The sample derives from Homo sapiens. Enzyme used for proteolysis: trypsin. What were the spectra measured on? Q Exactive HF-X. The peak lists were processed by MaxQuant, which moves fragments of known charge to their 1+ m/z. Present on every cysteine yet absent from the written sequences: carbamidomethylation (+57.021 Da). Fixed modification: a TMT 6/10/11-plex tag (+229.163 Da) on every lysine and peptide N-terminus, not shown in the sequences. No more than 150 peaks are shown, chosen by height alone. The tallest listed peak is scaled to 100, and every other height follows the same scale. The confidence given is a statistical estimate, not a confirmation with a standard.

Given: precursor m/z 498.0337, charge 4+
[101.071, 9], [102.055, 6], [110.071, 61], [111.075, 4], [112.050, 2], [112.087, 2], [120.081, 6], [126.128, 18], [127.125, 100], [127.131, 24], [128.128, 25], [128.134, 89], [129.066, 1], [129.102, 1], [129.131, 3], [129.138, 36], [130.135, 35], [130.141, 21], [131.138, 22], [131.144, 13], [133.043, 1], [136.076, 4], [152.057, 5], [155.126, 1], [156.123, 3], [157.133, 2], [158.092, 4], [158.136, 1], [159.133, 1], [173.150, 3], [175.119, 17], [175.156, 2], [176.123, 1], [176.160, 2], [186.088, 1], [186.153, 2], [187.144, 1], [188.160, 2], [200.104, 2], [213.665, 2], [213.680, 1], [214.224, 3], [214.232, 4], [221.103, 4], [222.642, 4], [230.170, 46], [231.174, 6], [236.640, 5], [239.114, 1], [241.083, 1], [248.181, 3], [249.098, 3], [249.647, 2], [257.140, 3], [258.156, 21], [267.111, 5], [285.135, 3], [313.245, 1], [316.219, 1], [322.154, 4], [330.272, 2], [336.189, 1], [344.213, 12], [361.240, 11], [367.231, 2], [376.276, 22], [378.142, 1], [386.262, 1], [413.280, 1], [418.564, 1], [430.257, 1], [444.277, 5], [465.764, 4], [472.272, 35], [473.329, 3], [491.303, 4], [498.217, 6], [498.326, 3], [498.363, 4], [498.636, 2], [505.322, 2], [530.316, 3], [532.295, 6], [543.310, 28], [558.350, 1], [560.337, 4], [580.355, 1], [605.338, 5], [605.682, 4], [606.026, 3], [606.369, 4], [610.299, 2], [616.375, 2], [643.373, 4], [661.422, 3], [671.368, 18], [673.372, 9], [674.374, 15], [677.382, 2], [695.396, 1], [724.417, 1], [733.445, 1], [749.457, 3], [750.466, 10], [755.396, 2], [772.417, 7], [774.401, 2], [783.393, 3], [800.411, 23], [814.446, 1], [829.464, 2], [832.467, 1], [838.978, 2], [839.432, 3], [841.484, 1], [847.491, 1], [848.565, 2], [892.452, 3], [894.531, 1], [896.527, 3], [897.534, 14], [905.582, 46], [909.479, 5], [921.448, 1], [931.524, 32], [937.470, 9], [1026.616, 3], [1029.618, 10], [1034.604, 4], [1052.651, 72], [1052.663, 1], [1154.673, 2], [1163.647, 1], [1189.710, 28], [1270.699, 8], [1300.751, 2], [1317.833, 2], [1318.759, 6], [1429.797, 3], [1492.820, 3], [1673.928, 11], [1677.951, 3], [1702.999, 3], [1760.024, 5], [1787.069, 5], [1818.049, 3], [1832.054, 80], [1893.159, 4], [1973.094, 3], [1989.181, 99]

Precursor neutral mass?
By the relation M = (m/z − 1.00728) × 4, M is 1988.106 Da.

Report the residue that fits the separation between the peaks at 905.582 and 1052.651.
A residue mass of 147.068, that of phenylalanine (F), matches the observed gap of 147.069.

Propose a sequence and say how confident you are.
#1 NQAQEHFGKDK 0.99

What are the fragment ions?
376.28 [y1 +K], 491.30 [y2 +D], 848.57 [y3 +K], 905.58 [y4 +G], 1052.65 [y5 +F], 1189.71 [y6 +H], 1318.76 [y7 +E], 344.21 [b1 +N], 472.27 [b2 +Q], 543.31 [b3 +A], 671.37 [b4 +Q], 800.41 [b5 +E], 937.47 [b6 +H], 1300.75 [y7-H2O], 1429.80 [y8-NH3], 814.45 [y10-H2O(2+)], 316.22 [a1], 444.28 [a2], 643.37 [a4], 772.42 [a5], 909.48 [a6], 530.32 [internal-GKD], 677.38 [internal-FGKD], 101.07 [imm(Q)], 102.06 [imm(E)], 110.07 [imm(H)], 120.08 [imm(F)], 230.17 [intact tag], 126.13 [reporter ion], 127.13 [reporter ion], 127.13 [reporter ion], 128.13 [reporter ion], 128.13 [reporter ion], 129.13 [reporter ion], 129.14 [reporter ion], 130.14 [reporter ion], 130.14 [reporter ion], 131.14 [reporter ion], 131.14 [reporter ion], 111.08 [imm(H) M+1], 231.17 [intact tag M+1]

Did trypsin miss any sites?
1, located after K9.